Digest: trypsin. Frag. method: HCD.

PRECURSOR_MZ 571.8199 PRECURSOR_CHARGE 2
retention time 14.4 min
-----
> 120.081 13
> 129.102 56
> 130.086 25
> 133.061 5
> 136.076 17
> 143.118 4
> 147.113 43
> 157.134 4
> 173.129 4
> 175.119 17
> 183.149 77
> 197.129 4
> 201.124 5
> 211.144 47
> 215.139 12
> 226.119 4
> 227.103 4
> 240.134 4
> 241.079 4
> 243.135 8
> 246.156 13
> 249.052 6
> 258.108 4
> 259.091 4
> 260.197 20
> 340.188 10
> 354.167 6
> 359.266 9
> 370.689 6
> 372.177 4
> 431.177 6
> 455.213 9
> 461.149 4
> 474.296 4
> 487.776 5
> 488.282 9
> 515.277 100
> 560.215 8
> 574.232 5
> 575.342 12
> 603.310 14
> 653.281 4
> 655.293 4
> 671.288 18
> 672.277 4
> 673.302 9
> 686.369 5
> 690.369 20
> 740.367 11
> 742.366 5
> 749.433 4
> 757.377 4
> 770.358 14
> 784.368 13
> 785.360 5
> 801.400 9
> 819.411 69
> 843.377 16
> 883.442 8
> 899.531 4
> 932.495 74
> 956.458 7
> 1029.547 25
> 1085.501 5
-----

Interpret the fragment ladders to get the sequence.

The precursor, m/z 571.8199 with charge state 2+, has neutral mass 1141.625 Da.

y ions, from the C-terminus, starting at water plus a proton (19.018):
y1 147.113: +128.095 = K
y2 260.197: +113.084 = L/I
y3 359.266: +99.069 = V
y4 474.296: +115.030 = D
y5 575.342: +101.046 = T
y6 690.369: +115.027 = D
y7 819.411: +129.042 = E
y8 932.495: +113.084 = L/I
y9 1029.547: +97.052 = P
The gap from the last y ion to the whole peptide (MH+) is 113.09, which corresponds to L/I

b series read N-terminus first; origin at a proton (1.007):
b2 211.144: +210.137 = a gap that may be L/I + P (this step gives no order)
b(n) 784.368: +573.224 = a gap (residues unknown)
b(n) 883.442: +99.074 = V
Mass difference, last b ion to MH+ minus H2O: 241.18 = a gap that may be K + L/I (this step gives no order)

With a calculated mass of 1141.623 Da, LPLEDTDVIK is the matched peptide. The masses do not tell L from I, so that choice is not read from the ladders.

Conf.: near certain, 99%
Peak annotations: [(129.102, "y(1)-H2O"), (130.086, "y(1)-NH3"), (147.113, "y(1)"), (183.149, "a(2)"), (211.144, "b(2)"), (215.139, "LE-CO internal"), (243.135, "LE internal"), (260.197, "y(2)"), (340.188, "PLE internal"), (359.266, "y(3)"), (431.177, "DTDV internal"), (455.213, "PLED internal"), (461.149, "EDTD internal"), (474.296, "y(4)"), (515.277, "y(9)++"), (575.342, "y(5)"), (671.288, "PLEDTD internal"), (690.369, "y(6)"), (784.368, "b(7)"), (801.400, "y(7)-H2O"), (819.411, "y(7)"), (883.442, "b(8)"), (932.495, "y(8)"), (1029.547, "y(9)")]